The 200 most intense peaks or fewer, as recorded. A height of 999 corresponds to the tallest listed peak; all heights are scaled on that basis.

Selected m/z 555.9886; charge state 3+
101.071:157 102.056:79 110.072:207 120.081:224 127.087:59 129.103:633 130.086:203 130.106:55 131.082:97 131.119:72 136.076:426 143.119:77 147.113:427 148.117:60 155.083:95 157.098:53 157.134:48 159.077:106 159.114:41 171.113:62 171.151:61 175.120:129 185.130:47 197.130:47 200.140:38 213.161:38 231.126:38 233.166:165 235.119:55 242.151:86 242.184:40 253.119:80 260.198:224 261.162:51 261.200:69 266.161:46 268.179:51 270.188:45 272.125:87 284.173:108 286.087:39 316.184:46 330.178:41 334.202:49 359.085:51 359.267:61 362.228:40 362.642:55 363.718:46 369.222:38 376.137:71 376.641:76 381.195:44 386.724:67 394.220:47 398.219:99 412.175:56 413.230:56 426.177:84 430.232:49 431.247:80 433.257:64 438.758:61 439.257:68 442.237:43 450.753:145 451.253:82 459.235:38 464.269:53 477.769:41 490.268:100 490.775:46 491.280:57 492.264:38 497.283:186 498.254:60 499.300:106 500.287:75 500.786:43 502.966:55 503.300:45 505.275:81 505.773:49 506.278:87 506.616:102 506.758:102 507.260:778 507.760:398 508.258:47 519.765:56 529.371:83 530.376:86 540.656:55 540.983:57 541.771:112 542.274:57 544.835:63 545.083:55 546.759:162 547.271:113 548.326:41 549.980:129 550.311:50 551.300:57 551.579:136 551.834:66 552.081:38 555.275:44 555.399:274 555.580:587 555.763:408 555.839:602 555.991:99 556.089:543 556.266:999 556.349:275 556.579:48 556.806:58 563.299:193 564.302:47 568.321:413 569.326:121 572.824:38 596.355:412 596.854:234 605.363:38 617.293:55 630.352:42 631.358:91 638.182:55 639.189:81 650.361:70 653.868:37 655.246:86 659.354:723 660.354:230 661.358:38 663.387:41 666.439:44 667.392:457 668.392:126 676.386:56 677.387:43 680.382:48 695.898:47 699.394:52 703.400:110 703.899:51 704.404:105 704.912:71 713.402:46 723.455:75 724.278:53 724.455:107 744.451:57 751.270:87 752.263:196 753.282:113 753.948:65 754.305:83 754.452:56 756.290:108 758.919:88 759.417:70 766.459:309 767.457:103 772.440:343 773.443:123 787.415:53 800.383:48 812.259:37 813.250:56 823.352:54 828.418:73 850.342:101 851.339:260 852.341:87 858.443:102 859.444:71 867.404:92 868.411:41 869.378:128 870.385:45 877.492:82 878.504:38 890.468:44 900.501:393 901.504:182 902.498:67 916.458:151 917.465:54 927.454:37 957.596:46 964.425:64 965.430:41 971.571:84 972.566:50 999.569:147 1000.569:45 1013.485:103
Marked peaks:
mz,ion
147.11,y1 +K
284.17,y2 +H
398.22,y3 +N
497.28,y4 +V
568.32,y5 +A
667.39,y6 +V
334.20,y6^2+
766.46,y7 +V
433.26,b3 +LRY
659.35,b5 +PE
330.18,b5^2+
772.44,b6 +I
386.72,b6^2+
900.50,b7 +Q
450.75,b7^2+
999.57,b8 +V
500.29,b8^2+
129.10,y1-18
130.09,y1-17
266.16,y2-18
381.20,y3-17
551.30,y5-17
650.36,y6-17
877.49,y8-17
127.09,b2-17^2+
442.24,b7-17^2+
491.28,b8-18^2+
631.36,a5
971.57,a8
549.98,parent-18^3+
555.99,parent^3+
101.07,immonium Q
102.06,immonium E
110.07,immonium H
136.08,immonium Y
130.11,y1-18 isotope
148.12,y1 isotope
451.25,b7^2+ isotope
500.79,b8^2+ isotope
550.31,parent-18^3+ isotope
569.33,y5 isotope
660.35,b5 isotope
661.36,b5 2nd isotope
668.39,y6 isotope
767.46,y7 isotope
773.44,b6 isotope
901.50,b7 isotope
1000.57,b8 isotope
Candidate sequences:
- LRYPEIQVVAVNHK - secure, 99%
Theoretical neutral mass: 1664.9362 Da
Precursor mass error: +4.6 ppm
Measured neutral mass: 1664.944 Da
Residues the ladder does not order: L1-Y3, P4-E5

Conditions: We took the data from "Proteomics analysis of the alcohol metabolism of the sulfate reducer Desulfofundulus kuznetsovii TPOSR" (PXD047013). Sample: Desulfofundulus sp. TPOSR. The sample: strain: TPOSR (DSM 110707); genome: GCF_011393055.1; material: cells; treatment: lactate (20 mM) as electron donor; time: mid-exponential phase. Proteolysis was carried out with trypsin. Acquired on Orbitrap Exploris 480 with HCD.